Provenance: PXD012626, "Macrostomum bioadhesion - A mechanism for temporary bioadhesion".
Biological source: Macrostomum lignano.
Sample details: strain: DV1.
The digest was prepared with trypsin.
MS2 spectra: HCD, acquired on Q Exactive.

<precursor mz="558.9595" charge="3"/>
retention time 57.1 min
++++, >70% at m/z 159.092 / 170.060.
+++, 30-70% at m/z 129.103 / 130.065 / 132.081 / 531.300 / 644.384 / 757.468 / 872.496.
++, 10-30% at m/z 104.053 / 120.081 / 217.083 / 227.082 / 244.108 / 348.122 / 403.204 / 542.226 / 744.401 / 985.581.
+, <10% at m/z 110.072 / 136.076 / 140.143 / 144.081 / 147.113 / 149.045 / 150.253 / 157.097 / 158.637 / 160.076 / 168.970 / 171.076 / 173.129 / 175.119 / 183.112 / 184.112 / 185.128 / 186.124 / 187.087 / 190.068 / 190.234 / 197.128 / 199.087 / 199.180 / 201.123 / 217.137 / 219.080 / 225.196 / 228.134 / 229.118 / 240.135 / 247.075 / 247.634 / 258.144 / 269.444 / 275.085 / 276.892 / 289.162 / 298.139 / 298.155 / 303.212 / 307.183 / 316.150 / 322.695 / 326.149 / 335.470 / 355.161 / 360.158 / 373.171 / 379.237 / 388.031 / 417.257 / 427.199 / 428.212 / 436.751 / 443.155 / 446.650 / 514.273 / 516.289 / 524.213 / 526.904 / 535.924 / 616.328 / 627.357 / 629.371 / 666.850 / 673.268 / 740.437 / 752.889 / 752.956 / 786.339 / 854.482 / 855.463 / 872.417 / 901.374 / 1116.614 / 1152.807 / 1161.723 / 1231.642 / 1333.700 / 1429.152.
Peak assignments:
  147.11 y1 +K
  303.21 y2 +R
  417.26 y3 +N
  531.30 y4 +N
  644.38 y5 +L
  322.70 y5++
  757.47 y6 +L
  379.24 y6++
  872.50 y7 +D
  436.75 y7++
  985.58 y8 +I
  1116.61 y9 +M
  1231.64 y10 +D
  616.33 y10++
  666.85 y11++ +T
  244.11 b2 +WG
  129.10 y1-H2O
  514.27 y4-NH3
  627.36 y5-NH3
  740.44 y6-NH3
  854.48 y7-H2O
  855.46 y7-NH3
  240.14 internal-GVT-H2O
  258.14 internal-GVT
  298.14 internal-VTD-H2O
  316.15 internal-VTD
  348.12 internal-TDM
  360.16 internal-DMI
  373.17 internal-GVTD
  104.05 imm. M
  159.09 imm. W
Proposed peptides:
#1 WGVTDMIDLLNNRK	very strong
Modifications: none; Molecular formula: C73H119N21O22S; Mass error: +0.4 ppm; Intensity explained: 47%; Order not fixed by the main ion series: W1-G2